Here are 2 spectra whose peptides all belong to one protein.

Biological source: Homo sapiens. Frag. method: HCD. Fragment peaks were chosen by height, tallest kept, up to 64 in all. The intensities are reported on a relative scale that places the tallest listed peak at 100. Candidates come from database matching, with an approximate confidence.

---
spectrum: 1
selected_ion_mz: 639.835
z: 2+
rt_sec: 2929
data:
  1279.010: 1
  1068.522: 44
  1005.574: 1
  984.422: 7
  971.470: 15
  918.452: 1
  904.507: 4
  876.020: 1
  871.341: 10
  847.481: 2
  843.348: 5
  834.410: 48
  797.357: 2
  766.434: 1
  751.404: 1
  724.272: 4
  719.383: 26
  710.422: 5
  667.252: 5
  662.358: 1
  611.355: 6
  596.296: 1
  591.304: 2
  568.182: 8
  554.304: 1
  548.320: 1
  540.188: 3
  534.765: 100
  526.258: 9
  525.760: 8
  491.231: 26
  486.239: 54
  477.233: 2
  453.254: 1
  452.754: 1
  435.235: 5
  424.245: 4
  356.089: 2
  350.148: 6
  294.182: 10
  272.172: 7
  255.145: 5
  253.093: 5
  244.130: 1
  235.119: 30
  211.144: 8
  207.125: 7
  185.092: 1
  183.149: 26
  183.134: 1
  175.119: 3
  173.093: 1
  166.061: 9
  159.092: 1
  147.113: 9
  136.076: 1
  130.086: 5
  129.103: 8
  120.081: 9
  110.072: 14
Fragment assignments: y1 +R 175.119, y2 +P 272.172, y3 +Y 435.235, y4 +L 548.320, y5 +N 662.358, y6 +G 719.383, y7 +D 834.410, y8 +H 971.470, y8²⁺ 486.239, y9 +P 1068.522, y9²⁺ 534.765, y10²⁺ +I 591.304, b2 +PI 211.144, y2-NH3 255.145, y8-H2O²⁺ 477.233, y9-H2O²⁺ 525.760, a2 183.149, internal PH-CO 207.125, internal PH 235.119, internal HD 253.093, internal PHD 350.148, H immonium 110.072, Y immonium 136.076, y9-H2O²⁺ M+1 526.258
Putative peptide: PIPHDGNLYPR
Assignment confidence: 99%

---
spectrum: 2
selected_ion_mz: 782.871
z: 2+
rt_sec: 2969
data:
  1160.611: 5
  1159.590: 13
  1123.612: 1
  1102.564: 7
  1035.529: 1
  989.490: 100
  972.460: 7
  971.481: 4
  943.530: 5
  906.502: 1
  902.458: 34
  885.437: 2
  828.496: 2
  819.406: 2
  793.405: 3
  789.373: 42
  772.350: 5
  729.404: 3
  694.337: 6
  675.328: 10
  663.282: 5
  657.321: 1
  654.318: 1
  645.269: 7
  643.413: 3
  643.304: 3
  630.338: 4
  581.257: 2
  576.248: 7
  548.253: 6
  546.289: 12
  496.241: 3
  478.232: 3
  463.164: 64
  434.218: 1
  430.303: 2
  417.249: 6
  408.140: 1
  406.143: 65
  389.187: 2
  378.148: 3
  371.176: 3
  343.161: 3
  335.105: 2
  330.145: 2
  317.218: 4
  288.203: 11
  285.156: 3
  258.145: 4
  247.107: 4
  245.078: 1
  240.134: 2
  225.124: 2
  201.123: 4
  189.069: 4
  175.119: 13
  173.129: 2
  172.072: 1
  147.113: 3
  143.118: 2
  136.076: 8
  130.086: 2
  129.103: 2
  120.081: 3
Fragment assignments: y1 +R 175.119, y2 +I 288.203, y3 +E 417.249, y4 +E 546.289, y5 +E 675.328, y6 +N 789.373, y7 +L 902.458, y8 +S 989.490, y9 +L 1102.564, y10 +G 1159.590, b3 +(pyro)-QYM 406.143, b4 +G 463.164, b5 +L 576.248, b6 +S 663.282, y5-H2O 657.321, y6-NH3 772.350, y7-NH3 885.437, y8-H2O 971.481, y8-NH3 972.460, b6-H2O 645.269, a2 247.107, a3 378.148, a5 548.253, internal LS-CO 173.129, internal MG 189.069, internal LS 201.123, internal GLS-H2O 240.134, internal GLS 258.145, internal MGLS 389.187, Y immonium 136.076
Putative peptide: (pyro)-QYMGLSLNEEEIR
Assignment confidence: 99%

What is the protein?
Syntenin-1 (SDCBP, O00560).

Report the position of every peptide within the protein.
PIPHDGNLYPR (38-48), QYMGLSLNEEEIR (55-67).

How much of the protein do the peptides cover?
Residue count: 24 covered of 298 total (8%).